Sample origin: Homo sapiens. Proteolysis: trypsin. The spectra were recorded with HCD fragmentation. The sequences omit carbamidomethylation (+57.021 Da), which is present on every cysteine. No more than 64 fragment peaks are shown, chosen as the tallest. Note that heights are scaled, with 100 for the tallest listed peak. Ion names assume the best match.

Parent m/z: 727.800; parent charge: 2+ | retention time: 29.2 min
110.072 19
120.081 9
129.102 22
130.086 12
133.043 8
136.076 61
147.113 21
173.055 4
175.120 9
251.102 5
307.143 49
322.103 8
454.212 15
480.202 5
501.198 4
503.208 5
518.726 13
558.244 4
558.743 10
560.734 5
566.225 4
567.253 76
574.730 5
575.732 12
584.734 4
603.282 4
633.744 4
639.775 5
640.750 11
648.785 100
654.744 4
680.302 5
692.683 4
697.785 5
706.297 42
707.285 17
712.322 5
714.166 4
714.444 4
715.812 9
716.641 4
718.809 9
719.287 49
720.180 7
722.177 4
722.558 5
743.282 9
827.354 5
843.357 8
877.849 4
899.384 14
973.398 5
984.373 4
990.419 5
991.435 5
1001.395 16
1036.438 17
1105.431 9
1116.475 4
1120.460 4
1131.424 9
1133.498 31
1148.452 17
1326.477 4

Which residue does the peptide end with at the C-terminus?
K = lysine.

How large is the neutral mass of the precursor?
First m/z − 1.00728, then × 2: 1453.585 Da.

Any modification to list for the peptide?
Yes. Modification(s): carbamylation on the N-terminus.

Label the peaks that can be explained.
| m/z | ion |
|---|---|
| 147.113 | y(1) |
| 307.143 | y(2) |
| 454.212 | y(3) |
| 743.282 | y(5) |
| 899.384 | y(6) |
| 1036.438 | y(7) |
| 518.726 | y(7)^2+ |
| 1133.498 | y(8) |
| 567.253 | y(8)^2+ |
| 648.785 | y(9)^2+ |
| 322.103 | b(2) |
| 712.322 | b(5) |
| 1001.395 | b(7) |
| 501.198 | b(7)^2+ |
| 1148.452 | b(8) |
| 574.730 | b(8)^2+ |
| 654.744 | b(9)^2+ |
| 129.102 | y(1)-18 |
| 130.086 | y(1)-17 |
| 566.225 | y(4)-17 |
| 1116.475 | y(8)-17 |
| 558.244 | y(8)-18^2+ |
| 558.743 | y(8)-17^2+ |
| 639.775 | y(9)-18^2+ |
| 1131.424 | b(8)-17 |
| 973.398 | a(7) |
| 1120.460 | a(8) |
| 719.287 | precursor-17^2+ |
| 110.072 | immonium H |
| 120.081 | immonium F |
| 133.043 | immonium C(cam) |
| 136.076 | immonium Y |

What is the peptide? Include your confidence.
[Carbamyl]-DYPHRCEFCK
ID confidence: firm
Close rivals: nothing close

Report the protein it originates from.
Zinc finger protein 711 (ZNF711, Q9Y462), residues 730 to 739.

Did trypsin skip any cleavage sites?
1 found, after R5.